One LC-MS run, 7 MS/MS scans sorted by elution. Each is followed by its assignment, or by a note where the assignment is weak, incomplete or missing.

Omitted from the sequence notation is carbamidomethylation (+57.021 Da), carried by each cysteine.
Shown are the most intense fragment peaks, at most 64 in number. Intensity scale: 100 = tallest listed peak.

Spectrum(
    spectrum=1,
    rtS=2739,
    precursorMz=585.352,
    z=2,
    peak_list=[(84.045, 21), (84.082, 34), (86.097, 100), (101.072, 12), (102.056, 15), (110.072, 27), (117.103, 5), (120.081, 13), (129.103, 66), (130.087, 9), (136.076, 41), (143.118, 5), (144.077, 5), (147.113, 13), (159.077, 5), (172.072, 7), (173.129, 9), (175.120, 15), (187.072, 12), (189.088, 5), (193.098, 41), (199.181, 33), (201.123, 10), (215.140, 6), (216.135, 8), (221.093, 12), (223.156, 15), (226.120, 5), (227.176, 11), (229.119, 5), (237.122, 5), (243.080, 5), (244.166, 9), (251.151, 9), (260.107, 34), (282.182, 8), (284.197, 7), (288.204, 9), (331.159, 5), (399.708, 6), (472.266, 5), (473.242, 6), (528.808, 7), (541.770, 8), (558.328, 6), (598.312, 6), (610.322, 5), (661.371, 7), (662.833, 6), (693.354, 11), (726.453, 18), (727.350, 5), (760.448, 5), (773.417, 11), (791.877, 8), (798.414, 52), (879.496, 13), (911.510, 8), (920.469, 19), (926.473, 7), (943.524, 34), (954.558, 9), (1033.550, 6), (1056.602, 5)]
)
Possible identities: {"ILGLTNPEGKK": "good"}
Modifications: none; Elemental formula: C52H92N14O16; Protein: phosphoenolpyruvate carboxykinase (GTP) (NEMVEDRAFT_v1g166171, A7S417); Neutral mass: 1168.689 Da; Residues whose order the peaks leave open: T5-N6, P7-K10
Explained peaks: 86.097 imm. L/I | 129.103 y1-H2O | 84.082 imm. K-NH3 | 943.524 y9 | 199.181 a2 | 84.045 imm. E-H2O | 102.056 imm. E | 147.113 y1 | 773.417 y7 | 227.176 b2 | 130.087 y1-NH3 | 284.197 b3 | 528.808 y10++ | 558.328 y5 | 1056.602 y10 | 472.266 y9++

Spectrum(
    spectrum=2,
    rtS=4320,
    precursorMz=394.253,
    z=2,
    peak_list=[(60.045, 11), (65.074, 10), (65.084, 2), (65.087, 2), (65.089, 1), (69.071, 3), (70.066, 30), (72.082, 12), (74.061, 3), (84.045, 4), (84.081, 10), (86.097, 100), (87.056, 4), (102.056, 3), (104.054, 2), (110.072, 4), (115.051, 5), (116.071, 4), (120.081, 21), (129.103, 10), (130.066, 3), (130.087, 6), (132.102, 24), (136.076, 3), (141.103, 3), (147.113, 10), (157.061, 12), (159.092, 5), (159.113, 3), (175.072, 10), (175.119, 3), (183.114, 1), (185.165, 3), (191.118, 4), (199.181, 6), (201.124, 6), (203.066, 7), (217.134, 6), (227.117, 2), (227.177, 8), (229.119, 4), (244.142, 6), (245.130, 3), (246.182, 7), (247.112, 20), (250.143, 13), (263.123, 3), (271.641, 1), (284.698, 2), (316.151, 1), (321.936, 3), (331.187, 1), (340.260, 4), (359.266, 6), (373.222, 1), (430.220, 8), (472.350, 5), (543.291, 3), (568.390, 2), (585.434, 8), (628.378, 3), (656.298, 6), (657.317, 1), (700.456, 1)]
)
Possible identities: {"SDLLLVK": "good"}
Modifications: none; Elemental formula: C36H66N8O11; Protein: UTP--glucose-1-phosphate uridylyltransferase (NEMVEDRAFT_v1g178554, A7RIW3); Neutral mass: 786.491 Da; Residues whose order the peaks leave open: none
Explained peaks: 86.097 imm. L/I | 72.082 imm. V | 60.045 a1 | 129.103 y1-H2O | 147.113 y1 | 84.081 imm. K-NH3 | 175.072 a2 | 585.434 y5 | 203.066 b2 | 246.182 y2 | 359.266 y3 | 130.087 y1-NH3 | 472.350 y4 | 340.260 int. LLL | 700.456 y6 | 316.151 b3

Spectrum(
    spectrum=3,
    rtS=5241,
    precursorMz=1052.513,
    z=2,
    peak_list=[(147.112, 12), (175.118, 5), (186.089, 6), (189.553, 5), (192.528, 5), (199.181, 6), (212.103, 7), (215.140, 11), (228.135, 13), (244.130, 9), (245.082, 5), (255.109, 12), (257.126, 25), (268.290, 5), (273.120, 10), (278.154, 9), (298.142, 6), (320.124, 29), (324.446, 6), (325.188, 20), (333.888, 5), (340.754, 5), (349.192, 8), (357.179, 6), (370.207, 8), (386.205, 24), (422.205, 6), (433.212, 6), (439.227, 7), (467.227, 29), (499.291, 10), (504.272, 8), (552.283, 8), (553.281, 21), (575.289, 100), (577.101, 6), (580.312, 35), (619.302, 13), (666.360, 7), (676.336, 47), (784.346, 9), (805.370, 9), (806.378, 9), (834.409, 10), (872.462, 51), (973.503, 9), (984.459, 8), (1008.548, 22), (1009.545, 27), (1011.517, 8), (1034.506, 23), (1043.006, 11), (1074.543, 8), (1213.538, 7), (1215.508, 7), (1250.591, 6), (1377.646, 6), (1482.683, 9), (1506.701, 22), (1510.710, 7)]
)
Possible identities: {"QGALNLEQM[Oxidation]ETPVTPEAMK via the M+1 peak": "fair", "QGALN[Deamidated]LEQM[Oxidation]ETPVTPEAMK": "speculative"}
The extra dalton could be deamidation or an isotope peak.
Protein: phosphoenolpyruvate carboxykinase (GTP) (NEMVEDRAFT_v1g166171, A7S417); Neutral mass: 2103.011 Da (M+1 peak)
Explained peaks (first sequence): 575.289 y5 | 872.462 y8 | 676.336 y6 | 580.312 b6-NH3 | 467.227 b5-NH3 | 257.126 b3 | 1506.701 y13 | 228.135 int. LN | 147.112 y1 | 1043.006 precursor-H2O++ | 278.154 y2 | 973.503 y9 | 349.192 y3 | 370.207 b4 | 984.459 b9-NH3 | 1213.538 b11-H2O | 1510.710 b14-H2O | 1377.646 y12 | 186.089 b2 | 298.142 int. PEA | 357.179 int. NLE

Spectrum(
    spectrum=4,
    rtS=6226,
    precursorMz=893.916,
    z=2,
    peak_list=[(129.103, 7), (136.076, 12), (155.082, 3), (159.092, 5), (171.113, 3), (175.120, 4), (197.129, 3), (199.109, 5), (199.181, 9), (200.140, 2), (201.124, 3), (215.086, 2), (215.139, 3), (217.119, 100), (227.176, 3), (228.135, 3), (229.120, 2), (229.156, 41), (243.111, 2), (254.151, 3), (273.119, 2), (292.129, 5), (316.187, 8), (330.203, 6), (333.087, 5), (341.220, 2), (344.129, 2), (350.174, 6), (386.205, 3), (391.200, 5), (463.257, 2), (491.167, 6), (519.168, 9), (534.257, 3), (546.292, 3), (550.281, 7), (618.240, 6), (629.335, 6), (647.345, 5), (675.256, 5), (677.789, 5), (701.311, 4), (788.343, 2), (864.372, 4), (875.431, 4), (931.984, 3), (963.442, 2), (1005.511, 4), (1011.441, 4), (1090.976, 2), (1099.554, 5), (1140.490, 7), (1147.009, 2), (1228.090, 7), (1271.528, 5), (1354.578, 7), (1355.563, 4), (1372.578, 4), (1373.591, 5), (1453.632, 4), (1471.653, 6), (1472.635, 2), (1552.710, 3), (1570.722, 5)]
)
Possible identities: {"ANKEEEYFEMTVVPT": "firm"}
Modifications: none; Elemental formula: C79H119N17O28S; Protein: UspA domain-containing protein (NEMVEDRAFT_v1g242155, A7S1B4); Neutral mass: 1785.817 Da; Residues whose order the peaks leave open: A1-E6, P14-T15
Explained peaks: 217.119 y2 | 136.076 imm. Y | 316.187 y3 | 1140.490 b9 | 629.335 y6-H2O | 1471.653 b12 | 1271.528 b10 | 677.789 b11-H2O++ | 647.345 y6 | 199.109 y2-H2O | 1373.591 b11 isotope | 1570.722 b13 | 864.372 b7 | 1453.632 b12-H2O | 701.311 b6 | 1372.578 b11 | 1011.441 b8 | 201.124 int. TV | 1552.710 b13-H2O | 197.129 int. VP

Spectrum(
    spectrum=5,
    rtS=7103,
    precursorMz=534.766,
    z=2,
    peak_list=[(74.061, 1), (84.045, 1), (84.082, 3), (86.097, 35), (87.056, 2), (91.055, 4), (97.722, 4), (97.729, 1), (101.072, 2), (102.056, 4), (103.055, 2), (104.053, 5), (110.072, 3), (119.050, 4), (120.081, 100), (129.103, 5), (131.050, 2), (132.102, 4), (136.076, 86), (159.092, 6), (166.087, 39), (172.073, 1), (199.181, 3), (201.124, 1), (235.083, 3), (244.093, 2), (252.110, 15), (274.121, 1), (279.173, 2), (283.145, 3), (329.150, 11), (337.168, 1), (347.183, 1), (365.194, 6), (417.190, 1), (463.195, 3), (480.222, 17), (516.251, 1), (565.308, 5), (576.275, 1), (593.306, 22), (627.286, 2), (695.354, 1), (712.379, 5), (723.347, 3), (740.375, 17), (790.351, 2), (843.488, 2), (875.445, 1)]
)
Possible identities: {"NHLDIFYF": "firm"}
Modifications: none; Elemental formula: C53H69N11O13; Protein: AP complex subunit beta (NEMVEDRAFT_v1g190491, A7SJK8); Neutral mass: 1067.517 Da; Residues whose order the peaks leave open: N1-H2
Explained peaks: 120.081 imm. F | 136.076 imm. Y | 166.087 y1 | 86.097 imm. L/I | 593.306 b5 | 480.222 b4 | 740.375 b6 | 252.110 b2 | 329.150 y2 | 365.194 b3 | 712.379 a6 | 565.308 a5 | 110.072 imm. H | 235.083 b2-NH3 | 463.195 b4-NH3 | 723.347 b6-NH3 | 87.056 a1 | 347.183 b3-H2O | 576.275 b5-NH3

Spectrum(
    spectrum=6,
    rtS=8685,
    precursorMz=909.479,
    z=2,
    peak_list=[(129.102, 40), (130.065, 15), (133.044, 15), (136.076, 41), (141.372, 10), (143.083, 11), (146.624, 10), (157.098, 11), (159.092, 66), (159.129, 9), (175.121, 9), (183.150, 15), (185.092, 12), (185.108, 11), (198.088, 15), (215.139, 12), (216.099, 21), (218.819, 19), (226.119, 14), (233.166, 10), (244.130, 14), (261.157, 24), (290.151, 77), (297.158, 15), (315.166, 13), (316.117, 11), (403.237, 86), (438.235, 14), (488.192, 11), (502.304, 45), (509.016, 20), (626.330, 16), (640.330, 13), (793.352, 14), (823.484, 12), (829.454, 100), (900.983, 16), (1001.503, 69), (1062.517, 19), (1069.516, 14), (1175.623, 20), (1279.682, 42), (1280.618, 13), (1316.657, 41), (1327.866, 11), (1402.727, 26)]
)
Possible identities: {"[Carbamyl]-VFLVDSIGDPQLQTSR": "tentative"}
Neutral mass: 1816.943 Da
Explained peaks: 829.454 y7 | 403.237 b3 | 290.151 b2 | 1001.503 y9 | 502.304 b4 | 1316.657 y12 | 143.083 b1 | 175.121 y1

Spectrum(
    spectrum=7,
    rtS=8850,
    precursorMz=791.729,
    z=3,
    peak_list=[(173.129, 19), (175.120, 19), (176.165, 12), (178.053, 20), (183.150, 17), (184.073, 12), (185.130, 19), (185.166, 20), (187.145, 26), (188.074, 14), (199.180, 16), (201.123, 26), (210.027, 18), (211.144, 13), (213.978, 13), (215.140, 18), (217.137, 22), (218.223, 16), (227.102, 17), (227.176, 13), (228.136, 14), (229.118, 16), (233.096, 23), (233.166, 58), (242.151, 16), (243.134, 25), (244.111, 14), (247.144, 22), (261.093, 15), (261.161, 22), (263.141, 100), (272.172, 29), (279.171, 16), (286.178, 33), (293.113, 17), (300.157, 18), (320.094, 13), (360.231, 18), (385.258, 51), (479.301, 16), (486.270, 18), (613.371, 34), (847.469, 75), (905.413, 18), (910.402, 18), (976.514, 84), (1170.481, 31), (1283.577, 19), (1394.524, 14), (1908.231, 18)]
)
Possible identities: {"MEPAHGFIDGDLIESFLDLPR via the M+1 peak": "good"}
Modifications: none; Elemental formula: C107H162N26O33S; Neutral mass: 2372.165 Da (M+1 peak); Residues whose order the peaks leave open: M1-E2, P3-D11, S15-F16, L17-D18
Explained peaks: 976.514 y8 | 847.469 y7 | 385.258 y3 | 613.371 y5 | 1170.481 b11 | 272.172 y2 | 233.096 a2 | 175.120 y1 | 1283.577 b12 | 261.093 b2

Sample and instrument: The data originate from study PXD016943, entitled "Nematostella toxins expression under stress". Sample species: Nematostella vectensis. Sample conditions: material: whole polyps (3 females pooled); strain: North Carolina population; treatment: control (20 °C, normal conditions). The proteins underwent trypsin digestion. How were the spectra acquired? On Q Exactive, using HCD.